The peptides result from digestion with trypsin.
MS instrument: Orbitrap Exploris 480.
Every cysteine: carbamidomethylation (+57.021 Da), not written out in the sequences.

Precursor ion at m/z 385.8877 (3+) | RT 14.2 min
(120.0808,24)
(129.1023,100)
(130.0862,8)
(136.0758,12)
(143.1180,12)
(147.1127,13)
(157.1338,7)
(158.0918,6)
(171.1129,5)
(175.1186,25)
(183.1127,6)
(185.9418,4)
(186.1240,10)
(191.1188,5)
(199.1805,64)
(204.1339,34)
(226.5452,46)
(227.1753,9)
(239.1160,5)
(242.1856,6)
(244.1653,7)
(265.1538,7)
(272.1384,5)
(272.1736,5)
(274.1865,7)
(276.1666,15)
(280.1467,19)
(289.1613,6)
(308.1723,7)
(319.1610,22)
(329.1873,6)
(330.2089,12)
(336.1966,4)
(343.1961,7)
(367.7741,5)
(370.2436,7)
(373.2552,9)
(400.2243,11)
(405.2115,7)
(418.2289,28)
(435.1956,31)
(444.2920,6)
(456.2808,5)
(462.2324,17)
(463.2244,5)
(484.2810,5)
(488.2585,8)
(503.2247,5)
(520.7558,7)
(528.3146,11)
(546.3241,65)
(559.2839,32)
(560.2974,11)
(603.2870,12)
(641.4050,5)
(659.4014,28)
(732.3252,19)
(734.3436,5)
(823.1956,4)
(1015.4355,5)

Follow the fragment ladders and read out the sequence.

Precursor record: m/z 385.8877 | charge 3+ | neutral mass 1154.641 Da.

The y series is read from the C-terminus and starts from water plus a proton (19.018):
y1 175.1186: +156.1008 = R
y2 276.1666: +101.0480 = T
y3 405.2115: +129.0449 = E
y4 462.2324: +57.0209 = G
y5 559.2839: +97.0515 = P
Step from the last y ion to MH+: 596.36 = a gap, not read here

b ladder from the N-terminus, baseline proton = 1.007:
b2 242.1856: +241.1783 = a gap, perhaps K + L/I
b3 370.2436: +128.0580 = Q

Across the two ladders, b 370.2436 to the complement of y 559.2839: 227.13 = a gap, perhaps A + R, or L/I + N, or Q + V

What the steps support is [gap 241.1783]Q[gap 227.13]PGETR; they leave the rest open.

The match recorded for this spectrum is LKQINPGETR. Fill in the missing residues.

LK weighs 241.179, for the gap of 241.1783.
IN weighs 227.127, for the gap of 227.13.
Calculated mass 1154.641 Da; observed 1154.641 Da.

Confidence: confident, 99%
Marked peaks: y1 (175.1186); y2 (276.1666); y3 (405.2115); y4 (462.2324); y5 (559.2839); y5^2 (280.1467); b2 (242.1856); b3 (370.2436); y1-17 (158.0918)